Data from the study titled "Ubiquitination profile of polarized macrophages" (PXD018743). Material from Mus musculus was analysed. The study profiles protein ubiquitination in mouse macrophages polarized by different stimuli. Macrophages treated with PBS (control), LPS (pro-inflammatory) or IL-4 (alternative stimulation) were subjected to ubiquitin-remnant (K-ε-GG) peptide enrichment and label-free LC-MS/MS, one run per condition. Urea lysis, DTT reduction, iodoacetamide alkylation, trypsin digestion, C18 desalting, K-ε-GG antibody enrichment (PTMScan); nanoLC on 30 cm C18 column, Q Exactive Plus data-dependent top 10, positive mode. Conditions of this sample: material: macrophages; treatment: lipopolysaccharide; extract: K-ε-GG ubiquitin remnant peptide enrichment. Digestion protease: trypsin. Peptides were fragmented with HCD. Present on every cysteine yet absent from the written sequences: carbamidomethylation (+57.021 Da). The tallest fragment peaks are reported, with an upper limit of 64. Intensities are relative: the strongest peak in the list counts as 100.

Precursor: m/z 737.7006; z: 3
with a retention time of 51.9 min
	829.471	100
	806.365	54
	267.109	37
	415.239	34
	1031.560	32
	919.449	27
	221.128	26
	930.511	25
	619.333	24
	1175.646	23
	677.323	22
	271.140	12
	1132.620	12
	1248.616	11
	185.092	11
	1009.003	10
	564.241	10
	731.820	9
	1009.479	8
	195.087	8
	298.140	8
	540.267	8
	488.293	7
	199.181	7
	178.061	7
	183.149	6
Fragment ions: 488.29 -> y3; 619.33 -> y4; 829.47 -> y6; 415.24 -> y6(2+); 930.51 -> y7; 1031.56 -> y8; 1132.62 -> y9; 267.11 -> b2; 564.24 -> b5; 677.32 -> b6; 806.37 -> b7; 919.45 -> b8; 298.14 -> PEA internal; 540.27 -> PEAIE internal
Best candidate: HEPEAIELCTTTPLMK(+114.04)AR [99%]
Modified residues: a diglycine remnant of ubiquitin on K16
Calculated mass: 2210.0824 Da
Matched intensity: 74%
Cleavages seen: 11 of 17
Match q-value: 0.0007
From protein: PTB-containing, cubilin and LRP1-interacting protein (Pid1, Q3UBG2)
Position in protein: 36-53
Taxon: Mus musculus
Observed mass: 2210.080 Da
Peptide ends: one end was not made by the enzyme
Order not fixed by the main ion series: H1-E2, P3-A5, P13-L14, K16-R18